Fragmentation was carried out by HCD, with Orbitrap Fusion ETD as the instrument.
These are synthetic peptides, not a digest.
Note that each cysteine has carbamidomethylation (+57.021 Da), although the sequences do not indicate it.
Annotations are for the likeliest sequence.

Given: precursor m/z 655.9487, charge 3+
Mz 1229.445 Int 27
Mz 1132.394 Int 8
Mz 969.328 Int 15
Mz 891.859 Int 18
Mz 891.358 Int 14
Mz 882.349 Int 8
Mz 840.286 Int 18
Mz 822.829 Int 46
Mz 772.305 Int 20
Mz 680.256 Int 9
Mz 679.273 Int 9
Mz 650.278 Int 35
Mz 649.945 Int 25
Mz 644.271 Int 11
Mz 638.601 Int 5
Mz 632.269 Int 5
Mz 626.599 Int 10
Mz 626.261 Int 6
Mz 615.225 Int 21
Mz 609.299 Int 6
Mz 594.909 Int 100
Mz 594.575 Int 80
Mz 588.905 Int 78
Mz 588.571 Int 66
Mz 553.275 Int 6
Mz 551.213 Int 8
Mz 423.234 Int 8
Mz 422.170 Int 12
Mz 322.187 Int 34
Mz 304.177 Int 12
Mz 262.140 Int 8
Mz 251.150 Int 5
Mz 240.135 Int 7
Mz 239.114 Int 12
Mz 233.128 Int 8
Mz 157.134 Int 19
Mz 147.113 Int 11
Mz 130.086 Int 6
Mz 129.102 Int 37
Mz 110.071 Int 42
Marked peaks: 147.113 = y1 +K, 262.140 = y2 +D, 422.170 = y3 +C, 551.213 = y4 +E, 680.256 = y5 +E, 840.286 = y6 +C, 969.328 = y7 +E, 1132.394 = y8 +Y, 1229.445 = y9 +P, 615.225 = y9^2+, 679.273 = y10^2+ +K, 772.305 = y12^2+ +AD, 822.829 = y13^2+ +T, 891.358 = y14^2+ +H, 594.575 = y14^3+, 632.269 = y15^3+ +L, 322.187 = b3 +ALH, 423.234 = b4 +T, 609.299 = b6 +AD, 129.102 = y1-H2O, 130.086 = y1-NH3, 882.349 = y14-H2O^2+, 304.177 = b3-H2O, 157.134 = a2, 649.945 = parent-H2O^3+, 650.278 = parent-NH3^3+, 239.114 = int HT, 251.150 = int LH, 110.071 = imm H, 594.909 = y14^3+ isotope, 891.859 = y14^2+ isotope
Suggested sequence: ALHTADKPYECEECDK
How sure: 85%
Other contenders: anything else (confidence 15%)
Mods: only the fixed ones
Molecular formula: C81H124N22O31S2
Precursor mass error: -0.1 ppm
Share of listed intensity explained: 77%
Bond coverage: 14 of 15
Precursor neutral mass: 1964.824 Da
Order taken from the database: A5-D6